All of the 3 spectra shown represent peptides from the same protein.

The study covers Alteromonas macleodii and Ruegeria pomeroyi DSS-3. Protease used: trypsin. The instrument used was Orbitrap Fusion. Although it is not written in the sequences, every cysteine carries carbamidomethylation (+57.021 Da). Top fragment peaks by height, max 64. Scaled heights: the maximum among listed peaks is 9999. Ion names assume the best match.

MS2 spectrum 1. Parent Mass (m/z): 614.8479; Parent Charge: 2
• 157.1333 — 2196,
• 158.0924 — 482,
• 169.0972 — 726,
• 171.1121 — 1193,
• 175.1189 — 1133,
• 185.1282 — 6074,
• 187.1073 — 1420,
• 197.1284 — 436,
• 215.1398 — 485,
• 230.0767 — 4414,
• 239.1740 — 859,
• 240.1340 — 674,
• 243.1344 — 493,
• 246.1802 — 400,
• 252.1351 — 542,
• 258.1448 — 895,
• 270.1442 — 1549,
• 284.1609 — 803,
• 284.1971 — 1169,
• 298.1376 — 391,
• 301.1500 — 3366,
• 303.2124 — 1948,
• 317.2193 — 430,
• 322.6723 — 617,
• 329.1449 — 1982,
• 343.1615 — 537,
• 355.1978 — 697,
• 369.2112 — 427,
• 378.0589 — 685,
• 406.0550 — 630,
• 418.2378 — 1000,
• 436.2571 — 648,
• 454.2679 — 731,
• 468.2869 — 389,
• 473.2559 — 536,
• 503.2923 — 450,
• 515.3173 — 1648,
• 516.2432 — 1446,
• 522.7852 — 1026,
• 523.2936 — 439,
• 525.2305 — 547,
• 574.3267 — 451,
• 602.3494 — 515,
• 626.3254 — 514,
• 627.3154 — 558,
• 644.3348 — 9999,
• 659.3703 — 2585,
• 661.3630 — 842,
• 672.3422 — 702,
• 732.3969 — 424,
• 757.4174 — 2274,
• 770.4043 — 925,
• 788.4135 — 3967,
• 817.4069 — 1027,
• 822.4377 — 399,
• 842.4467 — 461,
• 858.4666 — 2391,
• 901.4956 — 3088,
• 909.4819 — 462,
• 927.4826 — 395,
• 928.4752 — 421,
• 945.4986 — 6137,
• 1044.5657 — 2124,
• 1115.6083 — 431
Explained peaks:
  303.2124 y2
  418.2378 y3
  644.3348 y5
  322.6723 y5²⁺
  757.4174 y6
  858.4666 y7
  945.4986 y8
  473.2559 y8²⁺
  1044.5657 y9
  522.7852 y9²⁺
  1115.6083 y10
  185.1282 b2
  284.1971 b3
  626.3254 y5-H2O
  627.3154 y5-NH3
  927.4826 y8-H2O
  928.4752 y8-NH3
  454.2679 b5-H2O
  157.1333 a2
  169.0972 int. VS-H2O
  171.1121 int. AV
  187.1073 int. VS
  197.1284 int. TL-H2O
  215.1398 int. TL
  240.1340 int. AVS-H2O
  258.1448 int. AVS
Best hit: LAVSTLPEDRK
Confidence: near certain, 99%
Apparently also in the isolation window: GGDVIEGSPTAVK, 2+, precursor 615.32. Ions: b3 230.0767, y2 246.1802, y3 317.2193, b4 329.1449, y5 515.3173, y6 602.3494, y7 659.3703, y8 788.4135, y9 901.4956

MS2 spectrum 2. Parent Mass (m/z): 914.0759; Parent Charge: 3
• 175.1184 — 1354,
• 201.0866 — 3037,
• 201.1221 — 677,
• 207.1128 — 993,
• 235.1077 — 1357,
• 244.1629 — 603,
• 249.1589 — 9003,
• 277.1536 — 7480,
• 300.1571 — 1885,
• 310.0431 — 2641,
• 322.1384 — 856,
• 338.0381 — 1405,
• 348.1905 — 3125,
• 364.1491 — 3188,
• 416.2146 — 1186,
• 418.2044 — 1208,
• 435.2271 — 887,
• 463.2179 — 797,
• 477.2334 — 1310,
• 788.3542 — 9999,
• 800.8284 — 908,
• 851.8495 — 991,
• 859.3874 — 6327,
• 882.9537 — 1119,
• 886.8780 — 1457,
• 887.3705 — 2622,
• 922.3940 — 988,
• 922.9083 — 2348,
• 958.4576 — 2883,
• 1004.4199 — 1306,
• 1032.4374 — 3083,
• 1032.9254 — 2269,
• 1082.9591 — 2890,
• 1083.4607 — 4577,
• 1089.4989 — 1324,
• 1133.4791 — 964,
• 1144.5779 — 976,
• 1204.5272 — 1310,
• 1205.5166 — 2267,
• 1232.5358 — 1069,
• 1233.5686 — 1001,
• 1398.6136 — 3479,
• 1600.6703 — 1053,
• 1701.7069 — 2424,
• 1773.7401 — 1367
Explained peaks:
  175.1184 y1
  418.2044 y4
  788.3542 y8
  859.3874 y9
  958.4576 y10
  1089.4989 y11
  1204.5272 y12
  1398.6136 y14
  1600.6703 y16
  800.8284 y16²⁺
  1701.7069 y17
  886.8780 y18²⁺
  922.3940 y19²⁺
  1032.4374 y21²⁺
  1082.9591 y22²⁺
  1232.5358 y25²⁺
  277.1536 b2
  348.1905 b3
  477.2334 b4
  249.1589 a2
  201.0866 int. AE
  201.1221 int. VT
  207.1128 int. YA-CO
  235.1077 int. YA
  300.1571 int. AEV
  322.1384 int. TGY
  364.1491 int. YAE
  463.2179 int. YAEV
  1083.4607 y22²⁺ isotope
Best hit: IYAEVTGYAATSDGHDMVAPSGEGGER
Confidence: near certain, 99%

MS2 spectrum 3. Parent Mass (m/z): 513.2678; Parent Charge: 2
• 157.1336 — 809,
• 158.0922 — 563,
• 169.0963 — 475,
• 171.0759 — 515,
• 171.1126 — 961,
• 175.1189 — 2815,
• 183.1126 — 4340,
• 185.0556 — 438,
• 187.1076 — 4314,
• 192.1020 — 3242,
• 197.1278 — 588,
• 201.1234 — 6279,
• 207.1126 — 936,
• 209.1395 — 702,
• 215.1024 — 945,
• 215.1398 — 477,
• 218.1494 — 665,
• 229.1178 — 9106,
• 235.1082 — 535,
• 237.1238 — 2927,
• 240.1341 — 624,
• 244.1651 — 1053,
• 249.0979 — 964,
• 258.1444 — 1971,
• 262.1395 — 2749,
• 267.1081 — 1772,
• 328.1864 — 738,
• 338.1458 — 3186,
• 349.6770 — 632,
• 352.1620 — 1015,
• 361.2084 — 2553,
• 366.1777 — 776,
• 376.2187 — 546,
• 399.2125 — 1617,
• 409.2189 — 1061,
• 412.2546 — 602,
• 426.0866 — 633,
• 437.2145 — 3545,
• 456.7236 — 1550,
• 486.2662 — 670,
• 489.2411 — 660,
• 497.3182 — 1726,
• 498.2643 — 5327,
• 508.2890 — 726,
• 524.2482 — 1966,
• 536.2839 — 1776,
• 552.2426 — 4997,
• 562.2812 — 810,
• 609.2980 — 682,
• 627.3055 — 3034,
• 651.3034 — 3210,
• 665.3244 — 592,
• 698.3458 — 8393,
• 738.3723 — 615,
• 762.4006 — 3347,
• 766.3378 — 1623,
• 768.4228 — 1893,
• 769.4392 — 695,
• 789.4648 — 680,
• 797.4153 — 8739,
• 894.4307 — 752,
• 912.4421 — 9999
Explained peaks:
  262.1395 y2
  361.2084 y3
  498.2643 y4
  627.3055 y5
  698.3458 y6
  349.6770 y6²⁺
  797.4153 y7
  399.2125 y7²⁺
  912.4421 y8
  456.7236 y8²⁺
  229.1178 b2
  328.1864 b3
  665.3244 b6
  609.2980 y5-H2O
  894.4307 y8-H2O
  201.1234 a2
  171.1126 int. VA
  187.1076 int. DV-CO
  215.1024 int. DV
  249.0979 int. EH-H2O
  267.1081 int. EH
  338.1458 int. AEH
  352.1620 int. HVD
  366.1777 int. EHV
  437.2145 int. VAEH
Best hit: IDVAEHVDK
Confidence: near certain, 99%

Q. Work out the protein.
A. 3-oxoacyl-[acyl-carrier-protein] synthase 1 (fabB, Q5LKE1, Ruegeria pomeroyi).

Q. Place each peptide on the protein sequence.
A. IDVAEHVDK (54-62), IYAEVTGYAATSDGHDMVAPSGEGGER (252-278), LAVSTLPEDRK (282-292).

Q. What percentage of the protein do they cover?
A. Together they cover 47 out of 409 residues (11%).